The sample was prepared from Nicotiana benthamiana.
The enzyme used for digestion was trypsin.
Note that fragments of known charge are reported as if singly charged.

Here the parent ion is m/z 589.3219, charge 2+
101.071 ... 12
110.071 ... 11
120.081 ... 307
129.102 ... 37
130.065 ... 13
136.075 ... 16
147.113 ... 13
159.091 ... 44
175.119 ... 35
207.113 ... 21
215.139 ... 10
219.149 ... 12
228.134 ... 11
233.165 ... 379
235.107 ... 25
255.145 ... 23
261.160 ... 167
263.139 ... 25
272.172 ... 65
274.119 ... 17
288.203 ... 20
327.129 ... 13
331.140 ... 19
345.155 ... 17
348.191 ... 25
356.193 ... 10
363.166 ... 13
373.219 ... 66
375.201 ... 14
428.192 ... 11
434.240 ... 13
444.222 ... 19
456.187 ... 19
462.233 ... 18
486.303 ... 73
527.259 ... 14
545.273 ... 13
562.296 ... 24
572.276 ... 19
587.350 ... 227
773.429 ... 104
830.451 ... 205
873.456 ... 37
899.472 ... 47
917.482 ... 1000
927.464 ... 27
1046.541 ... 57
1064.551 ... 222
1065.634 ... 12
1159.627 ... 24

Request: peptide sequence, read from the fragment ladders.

Since the precursor at m/z 589.3219 has charge 2+, its neutral mass is 1176.629 Da.

y series, read from the C-terminus, beginning at water plus a proton (19.018):
y1 175.119: +156.101 = R
y2 272.172: +97.053 = P
y3 373.219: +101.047 = T
y4 486.303: +113.084 = L/I
y5 587.350: +101.047 = T
y6 773.429: +186.079 = W
y7 830.451: +57.022 = G
y8 917.482: +87.031 = S
y9 1064.551: +147.069 = F
From: last y ion; to: whole peptide (MH+); difference: 113.09 = L/I

b fragments, read from the N-terminus, starting with one proton (1.007):
b2 261.160: +260.153 = tentatively F + L/I, order unknown
b3 348.191: +87.031 = S

The matching sequence is IFSGWTLTPR, which has a calculated mass of 1176.629 Da. These steps cannot tell L from I.

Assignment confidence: confident, 99%
Peak identities:
Imm-F 120.081
Imm-W 159.091
y(1) 175.119
int FS-CO 207.113
int TL 215.139
a(2) 233.165
int FS 235.107
y(2)-NH3 255.145
b(2) 261.160
y(2) 272.172
int SGW 331.140
int GWT 345.155
b(3) 348.191
y(3)-NH3 356.193
y(3) 373.219
y(4) 486.303
y(5) 587.350
y(6) 773.429
y(7) 830.451
y(8)-H2O 899.472
y(8) 917.482
y(9)-H2O 1046.541
y(9) 1064.551